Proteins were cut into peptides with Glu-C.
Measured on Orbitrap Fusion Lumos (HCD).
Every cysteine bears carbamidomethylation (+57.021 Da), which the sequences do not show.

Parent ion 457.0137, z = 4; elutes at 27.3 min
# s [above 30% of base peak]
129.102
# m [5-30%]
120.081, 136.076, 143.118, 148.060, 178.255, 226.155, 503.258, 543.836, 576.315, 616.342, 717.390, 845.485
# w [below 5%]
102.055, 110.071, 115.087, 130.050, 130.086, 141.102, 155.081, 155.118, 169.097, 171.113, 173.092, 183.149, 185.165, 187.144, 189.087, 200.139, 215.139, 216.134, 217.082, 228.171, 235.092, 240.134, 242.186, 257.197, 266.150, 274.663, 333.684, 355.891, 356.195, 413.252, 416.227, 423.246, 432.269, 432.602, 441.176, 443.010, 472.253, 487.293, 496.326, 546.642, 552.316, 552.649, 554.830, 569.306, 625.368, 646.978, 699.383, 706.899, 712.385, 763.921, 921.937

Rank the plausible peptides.
GLKNYYLKKTISRSPG [confident, 99%]

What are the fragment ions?
ion	m/z
y2	173.09
y4	416.23
y5	503.26
y6	616.34
y7	717.39
y8	845.49
y8 2+	423.25
y9 2+	487.29
y10 2+	543.84
y11 2+	625.37
y12 2+	706.90
y13 2+	763.92
y14 3+	552.32
b2	171.11
b4	413.25
b5	576.32
b9 2+	554.83
y2-H2O	155.08
y7-H2O	699.38
b3-H2O 2+	141.10
a2	143.12
NYY internal	441.18
imm Y	136.08
y14 3+ isotope	552.65

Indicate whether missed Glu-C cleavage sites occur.
No missed sites.

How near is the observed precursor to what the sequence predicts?
Taking 457.0137 as the calculated m/z, the error equals 0.0 ppm.

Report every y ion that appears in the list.
y2, y4, y5, y6, y7, y8, y9, y10, y11, y12, y13 and y14.

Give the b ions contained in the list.
b2, b4, b5 and b9.